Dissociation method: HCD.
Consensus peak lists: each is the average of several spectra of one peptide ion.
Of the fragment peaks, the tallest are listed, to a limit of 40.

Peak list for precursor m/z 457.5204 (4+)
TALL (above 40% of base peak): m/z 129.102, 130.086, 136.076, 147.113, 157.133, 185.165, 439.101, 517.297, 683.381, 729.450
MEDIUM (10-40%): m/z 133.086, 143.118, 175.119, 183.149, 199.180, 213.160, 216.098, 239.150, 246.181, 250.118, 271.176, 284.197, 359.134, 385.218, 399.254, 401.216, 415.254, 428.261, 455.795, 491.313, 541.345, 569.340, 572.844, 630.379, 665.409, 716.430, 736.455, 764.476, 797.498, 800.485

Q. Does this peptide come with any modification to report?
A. No modifications to list.

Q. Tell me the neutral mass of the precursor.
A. 1826.052 Da; that is (m/z − 1.00728) times 4.

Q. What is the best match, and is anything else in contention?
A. VREALNYAINRPALVK, 99%

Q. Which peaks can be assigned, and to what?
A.
y1-H2O	129.102
y1-NH3	130.086
Imm-Y	136.076
y1	147.113
b2-NH3	239.150
y2	246.181
internal-ALV	284.197
b3	385.218
y7^2+	399.254
y8^2+	455.795
y9^2+	491.313
a5	541.345
b5	569.340
y10^2+	572.844
b6	683.381
y7	797.498

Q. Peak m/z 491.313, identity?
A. Assignment for m/z 491.313: y9^2+, i.e. the last 9 residues (AINRPALVK), charge 2+.

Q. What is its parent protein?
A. Glutathione-binding protein GsiB (gsiB, P75797), residues 285 to 300.

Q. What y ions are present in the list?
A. y1, y2, y7, y8, y9 and y10.